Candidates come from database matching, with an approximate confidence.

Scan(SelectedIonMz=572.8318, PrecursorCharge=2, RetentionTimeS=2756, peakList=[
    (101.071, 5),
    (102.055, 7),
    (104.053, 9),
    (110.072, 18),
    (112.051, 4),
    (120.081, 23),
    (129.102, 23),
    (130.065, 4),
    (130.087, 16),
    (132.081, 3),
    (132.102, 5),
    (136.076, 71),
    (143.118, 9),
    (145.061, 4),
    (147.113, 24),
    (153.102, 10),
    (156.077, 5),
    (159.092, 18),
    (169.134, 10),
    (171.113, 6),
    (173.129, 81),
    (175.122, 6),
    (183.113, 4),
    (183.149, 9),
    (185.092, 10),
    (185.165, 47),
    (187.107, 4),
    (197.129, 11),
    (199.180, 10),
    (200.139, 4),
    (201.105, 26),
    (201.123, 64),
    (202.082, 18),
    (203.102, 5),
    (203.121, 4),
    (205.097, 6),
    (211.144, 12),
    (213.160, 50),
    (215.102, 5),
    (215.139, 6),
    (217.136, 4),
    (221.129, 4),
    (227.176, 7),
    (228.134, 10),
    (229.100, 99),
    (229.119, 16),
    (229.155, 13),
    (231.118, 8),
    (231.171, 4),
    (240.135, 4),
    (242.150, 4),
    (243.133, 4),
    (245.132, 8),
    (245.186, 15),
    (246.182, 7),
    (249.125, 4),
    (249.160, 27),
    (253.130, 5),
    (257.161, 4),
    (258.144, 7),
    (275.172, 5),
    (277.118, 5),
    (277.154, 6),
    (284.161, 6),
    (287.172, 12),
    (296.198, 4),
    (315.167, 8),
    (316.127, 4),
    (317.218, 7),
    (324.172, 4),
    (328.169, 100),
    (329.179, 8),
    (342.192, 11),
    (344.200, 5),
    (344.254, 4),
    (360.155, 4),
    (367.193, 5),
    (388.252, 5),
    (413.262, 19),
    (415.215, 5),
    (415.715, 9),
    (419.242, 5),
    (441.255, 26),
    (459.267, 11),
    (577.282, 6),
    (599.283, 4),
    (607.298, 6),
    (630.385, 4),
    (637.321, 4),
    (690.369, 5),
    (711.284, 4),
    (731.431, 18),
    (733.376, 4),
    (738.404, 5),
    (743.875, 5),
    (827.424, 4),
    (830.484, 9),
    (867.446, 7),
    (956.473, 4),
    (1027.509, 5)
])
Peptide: SGGLVTALEGLK
How sure: good
Error: -0.8 ppm | Intensity explained: 11% | Protein match: Alpha,alpha-trehalose-phosphate synthase [UDP-forming] 56 kDa subunit (TPS1, Q00764) | Protein's organism: Saccharomyces cerevisiae | Neutral mass: 1143.649 Da | Residues whose order the peaks leave open: S1-G2, A7-E9, G10-L11
What each peak is:
m/z 102.055: immonium E
m/z 129.102: y1-H2O
m/z 130.087: y1-NH3
m/z 145.061: b2
m/z 147.113: y1
m/z 202.082: b3
m/z 287.172: a4
m/z 315.167: b4
m/z 317.218: y3
m/z 630.385: y6
m/z 731.431: y7

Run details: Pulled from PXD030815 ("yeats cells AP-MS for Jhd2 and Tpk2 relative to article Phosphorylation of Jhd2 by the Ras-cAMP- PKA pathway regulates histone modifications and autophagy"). Sample organism: Saccharomyces cerevisiae. Experimental condition: material: affinity-purified protein complexes from cell lysate; medium: YPD rich medium; time: grown to OD600 1.0; extract: anti-FLAG or IgG bead affinity purification, on-bead trypsin digest. The proteins had been digested by trypsin. The spectra come from Q Exactive HF, and fragmentation was by HCD.